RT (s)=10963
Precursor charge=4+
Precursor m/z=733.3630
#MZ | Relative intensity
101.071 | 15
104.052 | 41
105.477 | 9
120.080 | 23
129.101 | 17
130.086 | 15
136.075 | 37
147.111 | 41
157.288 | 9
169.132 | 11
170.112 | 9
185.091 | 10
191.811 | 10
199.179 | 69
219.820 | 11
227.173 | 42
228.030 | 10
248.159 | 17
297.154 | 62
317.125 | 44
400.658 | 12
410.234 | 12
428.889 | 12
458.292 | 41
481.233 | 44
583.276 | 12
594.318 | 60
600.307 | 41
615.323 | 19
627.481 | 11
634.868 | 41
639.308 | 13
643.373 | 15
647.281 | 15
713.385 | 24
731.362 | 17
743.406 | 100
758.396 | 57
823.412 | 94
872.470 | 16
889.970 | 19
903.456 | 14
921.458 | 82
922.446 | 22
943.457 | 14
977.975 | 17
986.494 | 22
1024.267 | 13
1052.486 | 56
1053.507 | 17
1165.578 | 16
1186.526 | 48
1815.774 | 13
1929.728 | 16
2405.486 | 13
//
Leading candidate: MGQLGLGNQTDAVPSPAQIMYN(deam)GQPITK, 0.90
Chemical formula: C126H204N34O42S2
Error: -2.9 ppm
Cleavages seen: 13 of 27
Residues whose order the peaks leave open: M1-Q3, L4-L6, G7-A12, P14-S15, P16-Q18, G23-Q24, P25-I26
Ion assignments:
101.071 → imm(Q)
104.052 → imm(M)
129.101 → y1-H2O
130.086 → y1-NH3
136.075 → imm(Y)
147.111 → y1
248.159 → y2
297.154 → PAQ internal
317.125 → b3
410.234 → PAQI internal
458.292 → y4
481.233 → PSPAQ internal
583.276 → b6-NH3
594.318 → PSPAQI internal
600.307 → b6
643.373 → y6
731.362 → y13²⁺
758.396 → y7
823.412 → y15²⁺
903.456 → y8-H2O
921.458 → y8
1052.486 → y9
1165.578 → y10
1186.526 → b12

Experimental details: Origin (species): Homo sapiens. Sample conditions: material: colorectal tissue, microdissected cells (FFPE); clinical group: adenoma. The proteins had been digested by trypsin. Frag. method: HCD.